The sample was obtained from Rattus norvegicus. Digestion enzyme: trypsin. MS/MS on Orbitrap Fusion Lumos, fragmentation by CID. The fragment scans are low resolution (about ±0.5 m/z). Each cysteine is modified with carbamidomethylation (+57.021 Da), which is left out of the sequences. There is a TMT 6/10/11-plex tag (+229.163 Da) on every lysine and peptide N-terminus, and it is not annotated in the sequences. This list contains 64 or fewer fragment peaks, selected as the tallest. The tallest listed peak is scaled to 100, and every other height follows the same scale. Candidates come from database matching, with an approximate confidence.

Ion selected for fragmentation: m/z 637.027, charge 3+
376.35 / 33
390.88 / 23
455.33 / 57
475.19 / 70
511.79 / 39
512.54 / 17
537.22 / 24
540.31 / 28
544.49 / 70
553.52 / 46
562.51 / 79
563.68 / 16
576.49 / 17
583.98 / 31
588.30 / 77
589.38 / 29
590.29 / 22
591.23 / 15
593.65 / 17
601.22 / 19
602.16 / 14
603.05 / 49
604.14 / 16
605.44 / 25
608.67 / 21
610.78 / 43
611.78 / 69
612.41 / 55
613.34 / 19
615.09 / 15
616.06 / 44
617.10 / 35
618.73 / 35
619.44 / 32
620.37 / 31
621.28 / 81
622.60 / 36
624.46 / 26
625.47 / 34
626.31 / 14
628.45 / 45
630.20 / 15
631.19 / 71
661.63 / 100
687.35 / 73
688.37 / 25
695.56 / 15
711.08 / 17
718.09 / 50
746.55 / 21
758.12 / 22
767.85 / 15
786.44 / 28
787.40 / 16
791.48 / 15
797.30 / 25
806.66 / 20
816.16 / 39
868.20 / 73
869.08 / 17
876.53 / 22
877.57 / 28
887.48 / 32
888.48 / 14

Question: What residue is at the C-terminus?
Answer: That is arginine (R).

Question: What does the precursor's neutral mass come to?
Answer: By the relation M = (m/z − 1.00728) × 3, M is 1908.059 Da.

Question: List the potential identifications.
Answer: RPAPEELTVVLGQDR
Probability: 0.99

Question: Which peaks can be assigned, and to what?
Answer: 661.63: b10²⁺ | 562.51: b8²⁺ | 588.30: y5 | 687.35: y6 | 868.20: b14²⁺ | 631.19: p-H2O³⁺ | 475.19: y4 | 611.78: b9²⁺ | 455.33: a2 or b6²⁺ | 718.09: b11²⁺ | 511.79: b7²⁺ | 887.48: y8 | 589.38: y5 isotope | 786.44: y7 | 688.37: y6 isotope | 390.88: b5²⁺ | 746.55: b12²⁺ | 787.40: y7 isotope | 630.20: y11²⁺ | 888.48: y8 isotope

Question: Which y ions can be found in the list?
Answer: y4, y5, y6, y7, y8 and y11.